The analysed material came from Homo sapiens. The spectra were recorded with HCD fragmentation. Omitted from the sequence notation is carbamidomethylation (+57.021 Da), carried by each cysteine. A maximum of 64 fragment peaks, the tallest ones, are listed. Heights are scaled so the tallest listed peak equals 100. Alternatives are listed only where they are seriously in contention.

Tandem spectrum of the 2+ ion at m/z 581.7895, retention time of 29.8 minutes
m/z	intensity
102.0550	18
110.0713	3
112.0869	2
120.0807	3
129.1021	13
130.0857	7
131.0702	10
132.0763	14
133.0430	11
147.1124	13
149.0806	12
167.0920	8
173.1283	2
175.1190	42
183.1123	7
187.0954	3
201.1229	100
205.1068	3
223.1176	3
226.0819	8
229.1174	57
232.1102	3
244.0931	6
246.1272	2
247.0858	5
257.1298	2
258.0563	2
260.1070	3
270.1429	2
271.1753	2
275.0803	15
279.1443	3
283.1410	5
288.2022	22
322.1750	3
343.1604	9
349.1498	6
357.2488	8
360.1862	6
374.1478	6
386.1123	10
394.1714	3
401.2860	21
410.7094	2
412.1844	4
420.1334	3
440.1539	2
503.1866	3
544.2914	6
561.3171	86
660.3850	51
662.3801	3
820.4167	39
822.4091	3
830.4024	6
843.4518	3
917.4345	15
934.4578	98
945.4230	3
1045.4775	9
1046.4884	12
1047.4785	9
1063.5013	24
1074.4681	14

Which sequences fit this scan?
VENCVCLLR
Reliability: 98%

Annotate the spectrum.
102.06: imm(E), 112.09: imm(R-NH3), 133.04: imm(C(cam)), 175.12: y1, 201.12: a2, 226.08: EN-H2O internal, 229.12: b2, 232.11: CV-CO internal, 244.09: EN internal, 247.09: NC-CO internal, 260.11: CV internal, 271.18: y2-NH3, 275.08: NC internal, 288.20: y2, 343.16: b3, 374.15: NCV internal, 401.29: y3, 410.71: y6^2, 420.13: CVC internal, 503.19: b4, 544.29: y4-NH3, 561.32: y4, 660.39: y5, 820.42: y6, 917.43: y7-NH3, 934.46: y7, 1063.50: y8

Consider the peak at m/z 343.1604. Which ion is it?
The signal at m/z 343.1604 is annotated b3: the first 3 residues (VEN), charge 1+.

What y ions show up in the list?
y1, y2, y3, y4, y5, y6, y7 and y8.

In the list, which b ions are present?
b2, b3 and b4.

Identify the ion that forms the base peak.
The ion a2 gives the peak at m/z 201.1229; it corresponds to the first 2 residues (VE), charge 1+, minus CO.